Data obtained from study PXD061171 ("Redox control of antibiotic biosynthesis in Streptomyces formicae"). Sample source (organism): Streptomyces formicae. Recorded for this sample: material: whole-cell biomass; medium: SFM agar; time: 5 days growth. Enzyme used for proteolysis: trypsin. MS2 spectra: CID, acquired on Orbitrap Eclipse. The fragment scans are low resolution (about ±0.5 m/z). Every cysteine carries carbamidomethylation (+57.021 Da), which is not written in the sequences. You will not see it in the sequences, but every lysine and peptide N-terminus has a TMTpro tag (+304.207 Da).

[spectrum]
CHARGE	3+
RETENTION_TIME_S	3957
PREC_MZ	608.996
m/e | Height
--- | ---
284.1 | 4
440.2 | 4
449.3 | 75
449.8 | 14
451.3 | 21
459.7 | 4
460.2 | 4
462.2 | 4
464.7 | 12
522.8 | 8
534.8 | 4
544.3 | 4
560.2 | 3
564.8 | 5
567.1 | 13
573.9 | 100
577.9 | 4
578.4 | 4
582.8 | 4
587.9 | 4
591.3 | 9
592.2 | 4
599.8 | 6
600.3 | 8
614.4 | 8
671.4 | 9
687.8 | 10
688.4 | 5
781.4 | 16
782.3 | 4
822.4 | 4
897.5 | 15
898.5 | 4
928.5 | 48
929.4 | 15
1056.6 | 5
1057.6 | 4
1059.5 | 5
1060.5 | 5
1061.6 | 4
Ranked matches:
  QYGGAFPEGYK (0.99)
Explained intensity: 51%
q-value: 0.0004
Peak labels:
| m/z | ion |
|---|---|
| 451.3 | y1 +K |
| 614.4 | y2 +Y |
| 671.4 | y3 +G |
| 897.5 | y5 +PE |
| 449.3 | y5++ |
| 522.8 | y6++ +F |
| 781.4 | b5 |
| 928.5 | b6 +F |
| 464.7 | b6++ |
| 440.2 | y5-H2O++ |
| 687.8 | b10++ or y10-H2O++ |
| 898.5 | y5 13C |
| 929.4 | b6 13C |